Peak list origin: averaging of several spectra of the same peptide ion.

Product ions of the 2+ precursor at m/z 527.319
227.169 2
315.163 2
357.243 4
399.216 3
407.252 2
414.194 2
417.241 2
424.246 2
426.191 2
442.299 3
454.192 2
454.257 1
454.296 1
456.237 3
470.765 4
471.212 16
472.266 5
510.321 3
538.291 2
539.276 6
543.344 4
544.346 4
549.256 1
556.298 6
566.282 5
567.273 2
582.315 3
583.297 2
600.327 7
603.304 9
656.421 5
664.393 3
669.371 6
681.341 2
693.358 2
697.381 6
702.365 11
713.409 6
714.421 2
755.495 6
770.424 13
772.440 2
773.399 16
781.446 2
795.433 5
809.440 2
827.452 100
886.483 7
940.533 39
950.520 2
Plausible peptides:
1. ILGGIQDLPK	99%
Chemical formula: C48H84N12O14
Bonds covered: 7 of 9
Residues the ladder does not order: L8-K10
Fragment matches: [(227.169, "b2"), (357.243, "y3"), (414.194, "internal GIQD"), (454.257, "y4-H2O"), (454.296, "b5"), (470.765, "y9++"), (472.266, "y4"), (582.315, "y5-H2O"), (583.297, "y5-NH3"), (600.327, "y5"), (697.381, "b7"), (713.409, "y6"), (714.421, "y6 iso1"), (770.424, "y7"), (809.440, "y8-H2O"), (827.452, "y8"), (940.533, "y9")]

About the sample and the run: Sampled organism(s): Zea mays. Which fragmentation method? CID.